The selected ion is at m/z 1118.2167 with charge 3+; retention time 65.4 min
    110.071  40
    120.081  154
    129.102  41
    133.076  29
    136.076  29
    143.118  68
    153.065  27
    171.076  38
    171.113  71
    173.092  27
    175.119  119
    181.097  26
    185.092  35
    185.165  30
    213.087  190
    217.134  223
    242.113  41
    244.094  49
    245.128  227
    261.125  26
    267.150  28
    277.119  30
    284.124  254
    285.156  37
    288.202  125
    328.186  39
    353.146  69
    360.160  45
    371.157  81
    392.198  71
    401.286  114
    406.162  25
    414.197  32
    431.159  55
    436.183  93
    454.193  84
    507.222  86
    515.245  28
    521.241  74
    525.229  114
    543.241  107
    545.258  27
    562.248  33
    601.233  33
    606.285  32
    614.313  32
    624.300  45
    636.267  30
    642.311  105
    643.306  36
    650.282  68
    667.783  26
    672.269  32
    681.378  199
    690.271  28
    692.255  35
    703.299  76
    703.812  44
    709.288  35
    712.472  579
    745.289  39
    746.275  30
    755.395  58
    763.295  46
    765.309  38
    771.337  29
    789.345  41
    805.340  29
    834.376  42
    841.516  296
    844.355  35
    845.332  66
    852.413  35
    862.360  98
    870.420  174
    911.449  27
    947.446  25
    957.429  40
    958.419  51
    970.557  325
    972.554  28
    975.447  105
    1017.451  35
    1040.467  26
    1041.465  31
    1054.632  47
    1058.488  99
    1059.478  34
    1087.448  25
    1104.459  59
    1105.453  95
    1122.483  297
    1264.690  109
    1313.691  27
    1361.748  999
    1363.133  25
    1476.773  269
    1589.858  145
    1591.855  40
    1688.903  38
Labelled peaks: 175.12 [y1+ +R], 288.20 [y2+ +I], 401.29 [y3+ +I], 712.47 [y6+ +PTL], 841.52 [y7+ +E], 970.56 [y8+ +E], 1264.69 [y10+ +FF], 1361.75 [y11+ +P], 681.38 [y11++], 1476.77 [y12+ +D], 1589.86 [y13+ +L], 171.11 [b2+ +GI], 285.16 [b3+ +N], 414.20 [b4+ +E], 763.30 [b7+ +SDM(ox)], 862.36 [b8+ +V], 975.45 [b9+ +L], 1122.48 [b10+ +M(ox)], 745.29 [b7-H2O+], 746.28 [b7-NH3+], 844.36 [b8-H2O+], 845.33 [b8-NH3+], 911.45 [b9-CH4SO+], 957.43 [b9-H2O+], 958.42 [b9-NH3+], 1058.49 [b10-CH4SO+], 1104.46 [b10-H2O+], 1105.45 [b10-NH3+], 143.12 [a2+], 947.45 [a9+], 173.09 [int(TA)], 185.09 [int(PD-CO)], 213.09 [int(PD)], 217.13 [int(PF-CO)], 244.09 [int(NE)], 245.13 [int(PF)], 261.13 [int(LM(ox))], 277.12 [int(FE)], 284.12 [int(PDA)], 328.19 [int(VLD)], 371.16 [int(PDAS)], 392.20 [int(PFF)], 406.16 [int(FEE)], 431.16 [int(M(ox)PDA)], 507.22 [int(DPFF)], 521.24 [int(PFFE)], 543.24 [int(PDASTA)], 650.28 [int(PFFEE)], 120.08 [imm(F)]
Putative peptide: GINESDM(ox)VLM(ox)PDASTAVLDPFFEEPTLIIR, very strong, 99%
Precursor error: +0.8 ppm
Intensity explained: 74%
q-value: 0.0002
Neutral mass: 3351.628 Da

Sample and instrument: Proteins were digested with trypsin. These are HCD spectra acquired on Q Exactive.